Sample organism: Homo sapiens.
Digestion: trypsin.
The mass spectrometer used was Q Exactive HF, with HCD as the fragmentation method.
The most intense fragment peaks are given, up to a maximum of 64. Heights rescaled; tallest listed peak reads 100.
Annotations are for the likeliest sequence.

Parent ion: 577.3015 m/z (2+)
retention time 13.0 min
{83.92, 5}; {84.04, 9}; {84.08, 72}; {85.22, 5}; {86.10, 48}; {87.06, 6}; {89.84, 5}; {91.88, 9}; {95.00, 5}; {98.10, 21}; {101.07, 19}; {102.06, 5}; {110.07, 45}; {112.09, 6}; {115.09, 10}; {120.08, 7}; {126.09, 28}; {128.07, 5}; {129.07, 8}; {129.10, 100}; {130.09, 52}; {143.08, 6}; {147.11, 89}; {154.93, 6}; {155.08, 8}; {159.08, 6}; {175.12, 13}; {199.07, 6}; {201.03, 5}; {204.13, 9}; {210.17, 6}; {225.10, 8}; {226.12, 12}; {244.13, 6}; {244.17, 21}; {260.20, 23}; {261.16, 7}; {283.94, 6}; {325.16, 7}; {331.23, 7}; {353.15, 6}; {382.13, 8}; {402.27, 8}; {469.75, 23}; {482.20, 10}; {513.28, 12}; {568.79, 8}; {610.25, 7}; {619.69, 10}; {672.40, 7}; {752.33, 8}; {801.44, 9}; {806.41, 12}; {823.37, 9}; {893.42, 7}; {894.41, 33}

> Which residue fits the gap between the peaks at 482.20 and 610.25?
The interval measures 128.05 and matches glutamine (Q), residue mass 128.06.

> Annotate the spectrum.
147.11 -> y_1 +K | 260.20 -> y_2 +L | 331.23 -> y_3 +A | 402.27 -> y_4 +A | 672.40 -> y_7 +QAA | 801.44 -> y_8 +E | 469.75 -> y_9^2 +H | 513.28 -> y_10^2 +S | 129.07 -> b_2 +GA | 353.15 -> b_4 +SH | 482.20 -> b_5 +E | 610.25 -> b_6 +Q | 752.33 -> b_8 +AA | 823.37 -> b_9 +A | 894.41 -> b_10 +A | 129.10 -> y_1-H2O | 130.09 -> y_1-NH3 | 101.07 -> a_2 | 325.16 -> a_4 | 568.79 -> prec-NH3^2 | 115.09 -> AA-CO internal | 143.08 -> AA internal | 159.08 -> AS internal | 225.10 -> SH internal | 84.04 -> imm E-H2O | 84.08 -> imm K-NH3 | 86.10 -> imm L/I | 102.06 -> imm E | 110.07 -> imm H

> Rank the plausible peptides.
GASHEQAAAALK
ID confidence: near certain

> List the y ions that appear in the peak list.
y1, y2, y3, y4, y7, y8, y9 and y10.